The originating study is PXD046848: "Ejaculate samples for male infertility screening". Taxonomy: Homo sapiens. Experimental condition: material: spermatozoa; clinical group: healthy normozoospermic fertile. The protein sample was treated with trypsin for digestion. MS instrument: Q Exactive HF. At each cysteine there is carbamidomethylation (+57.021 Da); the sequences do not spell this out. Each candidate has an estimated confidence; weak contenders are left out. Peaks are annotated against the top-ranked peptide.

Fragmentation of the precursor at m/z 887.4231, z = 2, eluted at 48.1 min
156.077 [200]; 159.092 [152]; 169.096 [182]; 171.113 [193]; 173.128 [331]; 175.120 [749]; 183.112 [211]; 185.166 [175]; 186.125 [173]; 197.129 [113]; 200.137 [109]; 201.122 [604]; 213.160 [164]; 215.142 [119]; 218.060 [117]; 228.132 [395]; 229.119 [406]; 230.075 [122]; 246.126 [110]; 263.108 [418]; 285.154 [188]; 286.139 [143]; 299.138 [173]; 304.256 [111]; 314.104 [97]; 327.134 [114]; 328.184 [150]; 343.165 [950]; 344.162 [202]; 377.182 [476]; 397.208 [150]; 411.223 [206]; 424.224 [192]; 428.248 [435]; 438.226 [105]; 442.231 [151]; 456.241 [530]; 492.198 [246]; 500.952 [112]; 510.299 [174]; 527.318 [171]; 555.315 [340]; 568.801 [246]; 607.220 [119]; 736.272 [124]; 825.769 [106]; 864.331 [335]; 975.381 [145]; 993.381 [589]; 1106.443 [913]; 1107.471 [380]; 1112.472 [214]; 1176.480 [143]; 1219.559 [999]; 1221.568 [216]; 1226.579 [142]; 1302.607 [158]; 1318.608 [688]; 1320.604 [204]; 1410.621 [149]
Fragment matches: y1 +R 175.12; y3 +SD 377.18; y4 +D 492.20; y5 +D 607.22; y6 +E 736.27; y7 +Q 864.33; y8 +E 993.38; y9 +I 1106.44; y10 +I 1219.56; y11 +V 1318.61; b3 +GGL 228.13; b4 +D 343.17; b5 +I 456.24; b6 +V 555.32; y8-H2O 975.38; a3 200.14; a5 428.25; a6 527.32; int(GL) 171.11; int(IV-CO) 185.17; int(LD-CO) 201.12; int(IV) 213.16; int(LD) 229.12; int(GLD) 286.14; int(DIV) 328.18
Call: GGLDIVIIEQEDDSDR
Assignment confidence: confident, 99%
Also possible: none
Modified residues: none; Molecular formula: C73H120N20O31; Calculated monoisotopic mass: 1772.8428 Da; Error: -6.3 ppm; Share of listed intensity explained: 62%; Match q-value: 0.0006; Protein: Semenogelin-1 (SEMG1, P04279); Position in protein: 432-447; Organism: Homo sapiens; Measured neutral mass: 1772.832 Da